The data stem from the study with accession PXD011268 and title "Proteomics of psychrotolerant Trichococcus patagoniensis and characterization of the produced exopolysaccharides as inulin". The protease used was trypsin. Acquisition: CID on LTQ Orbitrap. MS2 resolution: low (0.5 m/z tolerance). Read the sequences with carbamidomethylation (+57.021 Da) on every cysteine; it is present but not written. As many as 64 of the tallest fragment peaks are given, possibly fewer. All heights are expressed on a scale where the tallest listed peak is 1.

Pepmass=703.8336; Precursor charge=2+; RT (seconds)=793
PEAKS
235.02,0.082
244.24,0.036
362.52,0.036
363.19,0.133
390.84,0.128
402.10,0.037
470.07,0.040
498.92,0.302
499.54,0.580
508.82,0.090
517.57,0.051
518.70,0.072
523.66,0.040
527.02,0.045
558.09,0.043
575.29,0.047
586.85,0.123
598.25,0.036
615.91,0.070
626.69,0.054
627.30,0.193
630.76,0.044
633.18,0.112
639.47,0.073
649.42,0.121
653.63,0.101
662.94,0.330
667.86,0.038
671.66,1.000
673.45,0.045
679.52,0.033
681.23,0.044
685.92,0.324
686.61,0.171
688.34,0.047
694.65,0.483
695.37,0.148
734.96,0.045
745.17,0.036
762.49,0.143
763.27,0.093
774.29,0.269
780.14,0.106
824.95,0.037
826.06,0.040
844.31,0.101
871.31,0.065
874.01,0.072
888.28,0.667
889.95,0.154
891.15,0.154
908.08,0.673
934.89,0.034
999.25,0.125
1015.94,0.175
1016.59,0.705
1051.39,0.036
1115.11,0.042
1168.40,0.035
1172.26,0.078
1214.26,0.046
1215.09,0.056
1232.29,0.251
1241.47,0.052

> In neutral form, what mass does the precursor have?
1405.653 Da, the result of (m/z minus 1.00728) times 2.

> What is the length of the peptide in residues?
12 amino acid residues.

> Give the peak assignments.
y3 +NLR 402.10 | y4 +P 498.92 | y5 +Q 627.30 | y6 +M[Oxidation] 774.29 | y7 +N 888.28 | y8 +Q 1016.59 | y8++ 508.82 | y10++ +GV 586.85 | b2 +M[Oxidation]S 235.02 | b4 +GV 390.84 | b6 +QN 633.18 | b7 +M[Oxidation] 780.14 | b8 +Q 908.08 | b11 +PNL 1232.29 | y7-NH3 871.31 | y8-NH3 999.25 | y11-H2O 1241.47 | b8-NH3 891.15 | b11-H2O 1214.26 | a4 363.19 | precursor-H2O++ 694.65

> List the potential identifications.
M[Oxidation]SGVQNM[Oxidation]QPNLR
Chance of being right: 0.99

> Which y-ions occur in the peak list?
y3, y4, y5, y6, y7, y8 and y10.

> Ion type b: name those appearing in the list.
b2, b4, b6, b7, b8 and b11.

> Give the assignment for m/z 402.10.
The signal at m/z 402.10 corresponds to y3, namely the last 3 residues (NLR), charge 1+.

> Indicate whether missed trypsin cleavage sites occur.
Zero.